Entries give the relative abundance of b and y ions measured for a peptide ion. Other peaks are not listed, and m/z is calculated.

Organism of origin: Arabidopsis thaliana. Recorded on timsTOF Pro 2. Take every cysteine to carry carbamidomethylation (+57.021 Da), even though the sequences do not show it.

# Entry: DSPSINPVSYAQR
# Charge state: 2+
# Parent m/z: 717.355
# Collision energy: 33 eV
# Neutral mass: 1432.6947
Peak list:
300.12|0.96 "b3"
500.24|0.75 "b5"
624.31|0.36 "y5"
723.38|0.40 "y6"
820.43|1.00 "y7"
934.47|0.83 "y8"
1134.59|0.32 "y10"
END

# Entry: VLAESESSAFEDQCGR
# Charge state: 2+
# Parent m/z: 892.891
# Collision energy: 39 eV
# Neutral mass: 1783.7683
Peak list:
392.17|0.64 "y3"
413.24|0.75 "b4"
500.27|0.36 "b5"
520.23|1.00 "y4"
629.31|0.92 "b6"
635.26|0.59 "y5"
716.35|0.41 "b7"
764.30|0.45 "y6"
803.38|0.43 "b8"
874.42|0.43 "b9"
911.37|0.41 "y7"
982.40|0.59 "y8"
1069.44|0.42 "y9"
1156.47|0.55 "y10"
1285.51|0.21 "y11"
1372.54|0.37 "y12"
1501.59|0.47 "y13"
END

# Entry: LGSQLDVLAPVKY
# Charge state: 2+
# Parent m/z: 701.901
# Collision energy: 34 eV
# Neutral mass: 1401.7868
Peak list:
310.18|0.71 "y2"
409.24|0.51 "y3"
506.30|0.45 "y4"
577.33|0.30 "y5"
614.31|0.43 "b6"
690.42|1.00 "y6"
713.38|0.59 "b7"
789.49|0.74 "y7"
897.50|0.26 "b9"
904.51|0.35 "y8"
1017.60|0.41 "y9"
1232.69|0.54 "y11"
1289.71|0.19 "y12"
END

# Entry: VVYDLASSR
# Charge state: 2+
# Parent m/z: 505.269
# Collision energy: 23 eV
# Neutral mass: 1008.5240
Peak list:
349.18|0.43 "y3"
362.21|0.25 "b3"
420.22|0.57 "y4"
477.23|0.22 "b4"
533.30|0.31 "y5"
590.32|0.17 "b5"
648.33|0.45 "y6"
811.39|1.00 "y7"
835.42|0.31 "b8"
910.46|0.19 "y8"
END

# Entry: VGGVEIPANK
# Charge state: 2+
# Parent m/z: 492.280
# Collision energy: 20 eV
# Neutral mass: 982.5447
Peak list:
429.25|1.00 "y4"
442.23|0.57 "b5"
542.33|0.85 "y5"
555.31|0.72 "b6"
671.37|0.55 "y6"
770.44|0.45 "y7"
827.46|0.39 "y8"
837.45|0.09 "b9"
884.48|0.50 "y9"
END

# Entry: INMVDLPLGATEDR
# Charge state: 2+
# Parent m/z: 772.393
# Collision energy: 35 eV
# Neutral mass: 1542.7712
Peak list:
228.13|0.41 "b2"
359.17|1.00 "b3"
458.24|0.56 "b4"
520.24|0.67 "y4"
573.27|0.41 "b5"
648.29|0.36 "y6"
686.35|0.54 "b6"
761.38|0.28 "y7"
858.43|0.54 "y8"
953.51|0.52 "b9"
971.52|0.27 "y9"
1086.54|0.36 "y10"
1185.61|0.27 "y11"
1254.64|0.46 "b12"
1316.65|0.20 "y12"
END